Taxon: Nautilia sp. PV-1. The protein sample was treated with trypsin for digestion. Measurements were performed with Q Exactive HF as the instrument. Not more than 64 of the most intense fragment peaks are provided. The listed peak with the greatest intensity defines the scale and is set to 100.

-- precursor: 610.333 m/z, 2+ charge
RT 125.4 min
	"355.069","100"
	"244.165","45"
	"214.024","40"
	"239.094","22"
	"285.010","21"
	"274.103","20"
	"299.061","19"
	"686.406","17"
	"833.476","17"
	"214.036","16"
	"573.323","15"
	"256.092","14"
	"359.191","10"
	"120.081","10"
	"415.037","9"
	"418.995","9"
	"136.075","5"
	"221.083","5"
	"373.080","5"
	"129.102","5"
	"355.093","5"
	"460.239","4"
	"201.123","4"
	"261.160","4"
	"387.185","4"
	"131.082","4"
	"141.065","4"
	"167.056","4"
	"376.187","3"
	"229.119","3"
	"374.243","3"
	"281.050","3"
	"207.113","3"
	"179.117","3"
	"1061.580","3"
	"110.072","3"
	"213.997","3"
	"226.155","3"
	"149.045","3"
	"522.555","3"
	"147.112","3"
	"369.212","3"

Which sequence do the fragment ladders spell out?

From precursor m/z 610.333 and charge 2+, the neutral mass comes to 1218.651 Da.

Series: y; read from: C-terminus; start: water plus a proton (19.018):
y1 147.112: +128.094 = K
y2 244.165: +97.053 = P
y3 359.191: +115.026 = D
y4 460.239: +101.048 = T
y5 573.323: +113.084 = L/I
y6 686.406: +113.083 = L/I
y7 833.476: +147.070 = F
y9 1061.580: +228.104 = possibly D + L/I, or E + V, or M + P, or N + N
From the last y ion to the intact peptide (MH+): 158.08 = possibly A + S, or G + T

The b-ion series, read from the N-terminus, with a start of 1.007 (one proton):
b 274.103: +273.096 = possibly C(+57.02) + L/I, or S + W
b 387.185: +113.082 = L/I

From b 274.103, y 1061.580 and the neutral mass: 115.02 = D

These steps get as far as [gap 158.08]DLFLLTDPK, leaving the gaps open. Read L as L or I.

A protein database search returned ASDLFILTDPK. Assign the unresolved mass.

Gap 158.08 -> AS (158.069)
The peptide's calculated mass is 1218.650 Da.

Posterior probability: 99%
What each peak is:
120.08,imm(F)
129.10,y1-H2O
131.08,a2
141.07,b2-H2O
147.11,y1
226.16,y2-H2O
244.17,y2
256.09,b3-H2O
274.10,b3
359.19,y3
374.24,int(LFI)
376.19,int(DLF)
387.19,b4
460.24,y4
573.32,y5
686.41,y6
833.48,y7
1061.58,y9